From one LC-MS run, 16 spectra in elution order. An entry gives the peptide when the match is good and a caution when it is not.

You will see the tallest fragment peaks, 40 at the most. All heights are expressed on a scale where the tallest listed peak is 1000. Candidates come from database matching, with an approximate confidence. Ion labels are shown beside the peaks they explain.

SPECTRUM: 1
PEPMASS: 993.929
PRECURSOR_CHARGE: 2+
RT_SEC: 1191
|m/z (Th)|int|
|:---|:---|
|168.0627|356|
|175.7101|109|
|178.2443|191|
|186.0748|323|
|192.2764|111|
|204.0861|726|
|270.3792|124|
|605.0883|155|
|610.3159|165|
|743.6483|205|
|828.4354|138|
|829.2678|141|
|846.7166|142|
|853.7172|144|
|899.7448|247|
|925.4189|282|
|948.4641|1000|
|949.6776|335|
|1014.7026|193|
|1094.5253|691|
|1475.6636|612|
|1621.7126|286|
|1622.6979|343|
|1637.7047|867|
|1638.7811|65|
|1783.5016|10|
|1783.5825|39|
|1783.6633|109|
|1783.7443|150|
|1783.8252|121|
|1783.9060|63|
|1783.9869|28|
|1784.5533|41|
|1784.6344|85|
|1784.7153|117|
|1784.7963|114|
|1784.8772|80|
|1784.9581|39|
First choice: no peptide assigned

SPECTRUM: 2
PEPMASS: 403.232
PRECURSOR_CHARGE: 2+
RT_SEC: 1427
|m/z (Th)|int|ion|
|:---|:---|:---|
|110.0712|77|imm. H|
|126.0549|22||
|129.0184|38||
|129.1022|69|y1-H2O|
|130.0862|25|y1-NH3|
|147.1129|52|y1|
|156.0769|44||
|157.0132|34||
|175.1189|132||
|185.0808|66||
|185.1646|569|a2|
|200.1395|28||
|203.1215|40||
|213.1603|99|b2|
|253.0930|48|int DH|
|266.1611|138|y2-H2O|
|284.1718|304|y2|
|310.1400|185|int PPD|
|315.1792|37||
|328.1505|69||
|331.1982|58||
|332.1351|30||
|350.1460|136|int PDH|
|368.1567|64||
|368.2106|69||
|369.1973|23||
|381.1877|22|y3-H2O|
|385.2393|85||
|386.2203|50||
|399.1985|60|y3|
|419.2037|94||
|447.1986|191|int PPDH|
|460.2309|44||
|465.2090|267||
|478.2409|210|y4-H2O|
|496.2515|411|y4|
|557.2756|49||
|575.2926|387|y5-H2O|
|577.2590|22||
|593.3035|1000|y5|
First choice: IVPPDHK - 90%

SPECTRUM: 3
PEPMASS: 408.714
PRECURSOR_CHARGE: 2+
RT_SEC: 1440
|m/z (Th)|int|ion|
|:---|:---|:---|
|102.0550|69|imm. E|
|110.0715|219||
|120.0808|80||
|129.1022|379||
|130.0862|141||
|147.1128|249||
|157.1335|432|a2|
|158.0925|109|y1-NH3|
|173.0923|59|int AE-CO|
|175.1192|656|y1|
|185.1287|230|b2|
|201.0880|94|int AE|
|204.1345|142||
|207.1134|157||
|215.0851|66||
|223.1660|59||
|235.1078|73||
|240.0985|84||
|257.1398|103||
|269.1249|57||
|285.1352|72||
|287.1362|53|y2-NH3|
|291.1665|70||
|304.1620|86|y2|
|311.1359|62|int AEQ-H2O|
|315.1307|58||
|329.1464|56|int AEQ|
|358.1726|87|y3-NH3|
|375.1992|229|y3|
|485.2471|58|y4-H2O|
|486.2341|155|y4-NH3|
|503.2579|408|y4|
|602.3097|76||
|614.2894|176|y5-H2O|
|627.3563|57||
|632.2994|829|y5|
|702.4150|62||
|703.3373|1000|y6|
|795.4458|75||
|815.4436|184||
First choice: LAEQAER - 98%

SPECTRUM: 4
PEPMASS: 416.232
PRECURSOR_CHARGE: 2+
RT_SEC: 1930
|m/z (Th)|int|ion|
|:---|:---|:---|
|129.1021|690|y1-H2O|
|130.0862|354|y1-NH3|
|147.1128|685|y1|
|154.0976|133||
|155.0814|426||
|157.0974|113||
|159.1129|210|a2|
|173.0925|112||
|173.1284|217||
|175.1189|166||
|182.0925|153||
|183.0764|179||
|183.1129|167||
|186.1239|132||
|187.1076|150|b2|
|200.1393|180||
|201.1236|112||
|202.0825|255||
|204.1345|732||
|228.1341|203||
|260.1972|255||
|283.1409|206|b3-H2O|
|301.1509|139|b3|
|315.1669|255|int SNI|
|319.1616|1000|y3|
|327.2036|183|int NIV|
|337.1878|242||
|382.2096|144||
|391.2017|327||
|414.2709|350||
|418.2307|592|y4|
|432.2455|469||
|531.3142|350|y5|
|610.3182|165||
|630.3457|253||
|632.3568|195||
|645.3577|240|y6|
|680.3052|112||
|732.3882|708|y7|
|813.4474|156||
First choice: VSNIVGDK - 95%

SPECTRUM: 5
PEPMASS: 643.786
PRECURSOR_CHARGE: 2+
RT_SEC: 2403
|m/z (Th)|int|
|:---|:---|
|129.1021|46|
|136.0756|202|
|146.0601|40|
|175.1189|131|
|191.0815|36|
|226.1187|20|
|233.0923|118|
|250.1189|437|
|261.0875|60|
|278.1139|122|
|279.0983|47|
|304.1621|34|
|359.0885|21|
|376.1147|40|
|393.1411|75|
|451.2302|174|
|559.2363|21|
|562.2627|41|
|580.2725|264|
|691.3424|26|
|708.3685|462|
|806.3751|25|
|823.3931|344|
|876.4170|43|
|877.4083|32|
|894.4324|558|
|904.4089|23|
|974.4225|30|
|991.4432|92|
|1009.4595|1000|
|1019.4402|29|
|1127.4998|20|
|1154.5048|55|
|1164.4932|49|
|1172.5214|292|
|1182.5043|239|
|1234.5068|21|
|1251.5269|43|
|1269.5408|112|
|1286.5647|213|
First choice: none found

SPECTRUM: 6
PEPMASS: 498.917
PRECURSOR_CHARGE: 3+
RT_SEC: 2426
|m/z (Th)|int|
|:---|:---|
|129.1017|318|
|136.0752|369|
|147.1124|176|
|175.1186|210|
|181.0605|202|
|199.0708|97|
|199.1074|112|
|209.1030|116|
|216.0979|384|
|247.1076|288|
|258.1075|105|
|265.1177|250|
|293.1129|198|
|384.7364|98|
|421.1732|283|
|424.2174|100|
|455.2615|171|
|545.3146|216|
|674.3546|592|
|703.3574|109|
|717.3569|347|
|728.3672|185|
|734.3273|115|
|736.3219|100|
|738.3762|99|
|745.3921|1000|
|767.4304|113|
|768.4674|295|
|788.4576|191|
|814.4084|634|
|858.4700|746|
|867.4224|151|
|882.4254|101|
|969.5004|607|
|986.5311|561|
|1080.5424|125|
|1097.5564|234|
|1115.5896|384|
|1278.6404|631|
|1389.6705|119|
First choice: not identified
Seems to contain ions of: SQYEQLAEQNRK (3+), giving y1 = 147.1124; b2 = 216.0979; y4 = 545.3146; y5 = 674.3546; y6 = 745.3921; y8 = 986.5311; y10 = 1278.6404

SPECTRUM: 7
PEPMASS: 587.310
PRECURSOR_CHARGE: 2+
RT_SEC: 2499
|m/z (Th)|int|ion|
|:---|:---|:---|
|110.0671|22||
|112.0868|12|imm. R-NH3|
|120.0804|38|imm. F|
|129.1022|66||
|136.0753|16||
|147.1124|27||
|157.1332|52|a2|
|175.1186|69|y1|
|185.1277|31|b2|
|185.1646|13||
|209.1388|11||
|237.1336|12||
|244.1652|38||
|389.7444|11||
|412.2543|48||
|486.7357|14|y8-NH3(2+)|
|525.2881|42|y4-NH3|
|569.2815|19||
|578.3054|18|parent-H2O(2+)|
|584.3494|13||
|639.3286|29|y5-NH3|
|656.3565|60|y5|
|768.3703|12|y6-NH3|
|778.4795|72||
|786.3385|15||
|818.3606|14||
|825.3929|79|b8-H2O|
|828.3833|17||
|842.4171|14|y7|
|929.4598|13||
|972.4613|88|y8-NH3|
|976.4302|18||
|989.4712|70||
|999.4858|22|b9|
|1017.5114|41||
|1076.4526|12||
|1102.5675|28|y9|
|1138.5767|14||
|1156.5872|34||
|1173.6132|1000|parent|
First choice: ALFGENPNRR - 90%

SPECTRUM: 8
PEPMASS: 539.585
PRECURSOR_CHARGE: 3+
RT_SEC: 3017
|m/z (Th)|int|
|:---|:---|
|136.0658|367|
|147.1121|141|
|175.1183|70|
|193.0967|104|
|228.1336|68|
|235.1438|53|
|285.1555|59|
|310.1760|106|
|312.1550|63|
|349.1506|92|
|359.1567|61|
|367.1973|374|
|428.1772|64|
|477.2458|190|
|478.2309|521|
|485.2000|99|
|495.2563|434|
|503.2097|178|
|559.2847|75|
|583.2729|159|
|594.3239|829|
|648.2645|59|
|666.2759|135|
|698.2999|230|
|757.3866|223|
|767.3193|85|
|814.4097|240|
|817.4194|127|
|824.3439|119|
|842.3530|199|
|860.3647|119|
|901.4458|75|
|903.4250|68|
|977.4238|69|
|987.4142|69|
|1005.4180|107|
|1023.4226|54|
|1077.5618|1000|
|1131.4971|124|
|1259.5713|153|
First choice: unidentified

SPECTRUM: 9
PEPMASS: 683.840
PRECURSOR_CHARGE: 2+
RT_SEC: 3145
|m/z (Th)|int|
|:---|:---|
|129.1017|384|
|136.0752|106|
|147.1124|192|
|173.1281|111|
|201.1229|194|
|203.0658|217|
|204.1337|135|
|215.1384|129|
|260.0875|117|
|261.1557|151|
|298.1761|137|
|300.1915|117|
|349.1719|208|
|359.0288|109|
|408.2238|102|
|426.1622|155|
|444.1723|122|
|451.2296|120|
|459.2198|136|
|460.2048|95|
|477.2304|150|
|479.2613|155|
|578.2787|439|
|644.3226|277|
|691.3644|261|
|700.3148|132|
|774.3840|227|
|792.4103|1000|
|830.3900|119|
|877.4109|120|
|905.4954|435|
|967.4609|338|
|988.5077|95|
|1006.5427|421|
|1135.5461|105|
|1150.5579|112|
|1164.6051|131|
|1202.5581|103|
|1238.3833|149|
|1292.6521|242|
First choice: not identified

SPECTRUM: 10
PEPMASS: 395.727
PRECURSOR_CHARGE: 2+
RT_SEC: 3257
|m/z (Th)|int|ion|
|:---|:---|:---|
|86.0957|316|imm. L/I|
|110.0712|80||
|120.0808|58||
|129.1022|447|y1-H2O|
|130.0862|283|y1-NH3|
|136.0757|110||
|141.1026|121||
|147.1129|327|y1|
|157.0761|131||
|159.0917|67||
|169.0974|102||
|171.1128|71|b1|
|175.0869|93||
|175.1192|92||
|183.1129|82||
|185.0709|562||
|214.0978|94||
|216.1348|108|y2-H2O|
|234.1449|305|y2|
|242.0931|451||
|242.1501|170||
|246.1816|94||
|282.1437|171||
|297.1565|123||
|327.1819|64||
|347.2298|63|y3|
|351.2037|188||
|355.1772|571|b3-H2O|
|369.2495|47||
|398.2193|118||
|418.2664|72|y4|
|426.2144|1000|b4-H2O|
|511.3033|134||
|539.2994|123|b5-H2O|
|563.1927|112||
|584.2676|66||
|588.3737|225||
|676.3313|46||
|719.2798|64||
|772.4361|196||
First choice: (ac)-KMAAISK - 80%

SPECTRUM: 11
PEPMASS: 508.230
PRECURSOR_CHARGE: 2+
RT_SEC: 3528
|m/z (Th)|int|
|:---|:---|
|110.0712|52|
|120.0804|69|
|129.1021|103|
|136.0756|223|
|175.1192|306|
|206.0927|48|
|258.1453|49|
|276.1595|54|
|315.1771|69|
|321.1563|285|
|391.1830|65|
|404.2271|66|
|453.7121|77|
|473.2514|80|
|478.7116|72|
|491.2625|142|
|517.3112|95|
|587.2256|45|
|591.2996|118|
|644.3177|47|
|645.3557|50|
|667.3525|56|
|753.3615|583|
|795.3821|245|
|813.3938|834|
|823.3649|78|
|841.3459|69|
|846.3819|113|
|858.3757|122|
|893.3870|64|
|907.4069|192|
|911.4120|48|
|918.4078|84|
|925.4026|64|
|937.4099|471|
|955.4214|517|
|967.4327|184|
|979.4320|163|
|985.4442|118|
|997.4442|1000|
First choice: no peptide assigned

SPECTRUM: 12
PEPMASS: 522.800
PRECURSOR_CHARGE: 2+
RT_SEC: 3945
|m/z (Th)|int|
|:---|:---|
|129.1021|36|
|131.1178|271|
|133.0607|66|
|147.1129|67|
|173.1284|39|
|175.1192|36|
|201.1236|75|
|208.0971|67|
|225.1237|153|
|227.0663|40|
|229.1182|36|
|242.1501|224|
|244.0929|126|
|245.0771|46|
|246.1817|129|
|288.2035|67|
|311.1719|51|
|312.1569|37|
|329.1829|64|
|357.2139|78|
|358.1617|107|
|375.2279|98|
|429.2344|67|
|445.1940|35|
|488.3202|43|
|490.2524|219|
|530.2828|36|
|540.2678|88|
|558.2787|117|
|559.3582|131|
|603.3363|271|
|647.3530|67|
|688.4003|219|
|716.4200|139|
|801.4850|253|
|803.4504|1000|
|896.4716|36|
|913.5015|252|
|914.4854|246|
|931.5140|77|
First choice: not identified

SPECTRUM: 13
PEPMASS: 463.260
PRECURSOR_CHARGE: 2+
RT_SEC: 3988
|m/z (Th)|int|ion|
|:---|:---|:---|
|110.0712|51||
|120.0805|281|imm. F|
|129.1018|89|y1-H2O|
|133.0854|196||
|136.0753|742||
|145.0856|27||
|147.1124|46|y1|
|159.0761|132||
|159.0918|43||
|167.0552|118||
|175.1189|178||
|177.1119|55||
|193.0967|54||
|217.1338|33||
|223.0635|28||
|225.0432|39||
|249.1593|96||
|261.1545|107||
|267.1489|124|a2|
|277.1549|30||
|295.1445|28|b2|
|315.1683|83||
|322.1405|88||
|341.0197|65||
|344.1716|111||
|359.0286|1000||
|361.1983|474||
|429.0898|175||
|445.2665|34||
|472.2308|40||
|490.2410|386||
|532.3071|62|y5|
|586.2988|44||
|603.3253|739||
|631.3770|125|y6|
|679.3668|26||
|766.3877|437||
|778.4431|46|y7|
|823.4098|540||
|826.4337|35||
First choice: FFVSNLAK - 75%

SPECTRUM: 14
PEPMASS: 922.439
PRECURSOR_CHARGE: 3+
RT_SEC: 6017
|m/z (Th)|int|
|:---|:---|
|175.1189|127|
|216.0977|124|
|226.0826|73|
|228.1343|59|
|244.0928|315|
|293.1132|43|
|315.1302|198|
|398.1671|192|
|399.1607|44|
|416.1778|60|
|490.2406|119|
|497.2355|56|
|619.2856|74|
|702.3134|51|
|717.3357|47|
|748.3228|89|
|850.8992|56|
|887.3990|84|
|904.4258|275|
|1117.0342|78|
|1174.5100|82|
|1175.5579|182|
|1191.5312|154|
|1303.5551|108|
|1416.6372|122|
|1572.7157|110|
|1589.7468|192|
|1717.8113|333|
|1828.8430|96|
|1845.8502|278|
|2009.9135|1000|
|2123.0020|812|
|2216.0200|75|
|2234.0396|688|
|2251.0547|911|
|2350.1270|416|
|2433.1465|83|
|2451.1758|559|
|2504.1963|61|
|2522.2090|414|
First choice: unknown

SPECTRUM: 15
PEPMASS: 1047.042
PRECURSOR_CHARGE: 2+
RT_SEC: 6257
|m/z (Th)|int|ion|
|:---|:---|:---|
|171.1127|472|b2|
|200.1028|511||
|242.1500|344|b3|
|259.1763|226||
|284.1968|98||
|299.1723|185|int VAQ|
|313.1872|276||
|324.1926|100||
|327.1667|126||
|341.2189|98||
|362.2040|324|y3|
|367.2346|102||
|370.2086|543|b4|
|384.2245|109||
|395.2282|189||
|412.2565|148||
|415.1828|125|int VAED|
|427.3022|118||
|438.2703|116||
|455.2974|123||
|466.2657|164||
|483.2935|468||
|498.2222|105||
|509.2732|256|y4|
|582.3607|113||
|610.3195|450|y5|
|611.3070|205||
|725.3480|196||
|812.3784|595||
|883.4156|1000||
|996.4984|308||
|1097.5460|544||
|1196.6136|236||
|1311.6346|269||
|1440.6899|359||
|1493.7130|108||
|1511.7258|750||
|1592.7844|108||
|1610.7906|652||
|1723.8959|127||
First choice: AVAQVVAEDVTIASETFSQK - 90%

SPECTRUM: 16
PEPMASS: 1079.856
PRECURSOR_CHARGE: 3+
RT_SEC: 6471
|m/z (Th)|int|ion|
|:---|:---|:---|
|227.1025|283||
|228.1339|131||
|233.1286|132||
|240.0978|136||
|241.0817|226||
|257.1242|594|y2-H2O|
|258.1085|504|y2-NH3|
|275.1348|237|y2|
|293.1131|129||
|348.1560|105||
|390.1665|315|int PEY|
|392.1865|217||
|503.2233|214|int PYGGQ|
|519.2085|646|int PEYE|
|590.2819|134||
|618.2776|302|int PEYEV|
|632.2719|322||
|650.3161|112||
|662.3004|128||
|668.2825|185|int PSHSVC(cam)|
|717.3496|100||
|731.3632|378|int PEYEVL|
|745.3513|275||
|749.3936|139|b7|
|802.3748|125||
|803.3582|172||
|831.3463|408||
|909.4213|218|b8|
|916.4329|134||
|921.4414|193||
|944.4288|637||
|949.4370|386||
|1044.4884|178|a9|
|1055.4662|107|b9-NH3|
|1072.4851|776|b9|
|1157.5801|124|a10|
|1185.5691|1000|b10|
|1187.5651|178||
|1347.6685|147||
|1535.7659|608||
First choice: IQPSHSVC(cam)YIPYGGQELGFPEYEVLVQQ - 60%

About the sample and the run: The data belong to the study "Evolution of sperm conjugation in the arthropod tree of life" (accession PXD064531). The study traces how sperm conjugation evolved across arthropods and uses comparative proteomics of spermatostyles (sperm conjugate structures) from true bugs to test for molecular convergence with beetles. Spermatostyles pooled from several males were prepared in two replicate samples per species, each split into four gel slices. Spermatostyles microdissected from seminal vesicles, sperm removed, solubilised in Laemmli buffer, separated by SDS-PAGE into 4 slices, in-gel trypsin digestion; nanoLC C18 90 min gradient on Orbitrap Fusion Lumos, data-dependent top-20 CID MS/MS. The sample: organism: Cuerna striata; material: spermatostyles (pooled from several males); extract: SDS-PAGE gel slice, in-gel tryptic digest; fraction: gel slice 4. Peptides were produced with trypsin as the protease. Spectrometer: Orbitrap Fusion Lumos.